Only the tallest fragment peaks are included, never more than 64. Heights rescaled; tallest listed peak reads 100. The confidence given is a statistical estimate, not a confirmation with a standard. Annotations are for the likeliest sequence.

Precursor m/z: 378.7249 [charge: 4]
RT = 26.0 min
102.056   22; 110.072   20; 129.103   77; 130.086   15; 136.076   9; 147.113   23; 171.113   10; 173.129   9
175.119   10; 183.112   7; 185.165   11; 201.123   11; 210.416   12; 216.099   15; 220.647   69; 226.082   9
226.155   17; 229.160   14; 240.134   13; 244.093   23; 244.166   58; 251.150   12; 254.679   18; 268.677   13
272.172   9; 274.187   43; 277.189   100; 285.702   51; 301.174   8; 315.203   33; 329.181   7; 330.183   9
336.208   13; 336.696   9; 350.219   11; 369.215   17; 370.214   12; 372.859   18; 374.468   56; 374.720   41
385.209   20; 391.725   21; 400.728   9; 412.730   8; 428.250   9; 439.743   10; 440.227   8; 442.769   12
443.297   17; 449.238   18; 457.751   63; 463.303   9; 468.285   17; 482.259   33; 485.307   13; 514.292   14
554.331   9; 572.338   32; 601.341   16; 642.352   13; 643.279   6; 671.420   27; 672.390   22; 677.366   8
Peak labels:
147.113: y1
244.166: y2
315.203: y3
443.297: y4
572.338: y5
336.208: y6++
400.728: y7++
457.751: y8++
514.292: y9++
129.103: b2++
485.307: b4
130.086: y1-NH3
226.155: y2-H2O
554.331: y5-H2O
391.725: y7-H2O++
449.238: y8-NH3++
369.215: b3-NH3
468.285: b4-NH3
412.730: b7-NH3++
374.468: prec-NH3++++
329.181: internal-EKA
428.250: internal-VEKA
102.056: imm E
374.720: prec-NH3++++ isotope
Match: KKEVINEVEKAPK, probability 99%
Theoretical neutral mass: 1510.8719 Da; Intensity explained: 45%; Organism: Homo sapiens; Observed mass: 1510.870 Da; Stretches of unproven order: E3-V4

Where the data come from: The sample was prepared from Homo sapiens. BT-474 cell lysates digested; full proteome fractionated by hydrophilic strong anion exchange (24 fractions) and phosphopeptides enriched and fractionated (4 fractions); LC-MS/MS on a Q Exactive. Digestion protease: trypsin. Fragmentation was done with HCD.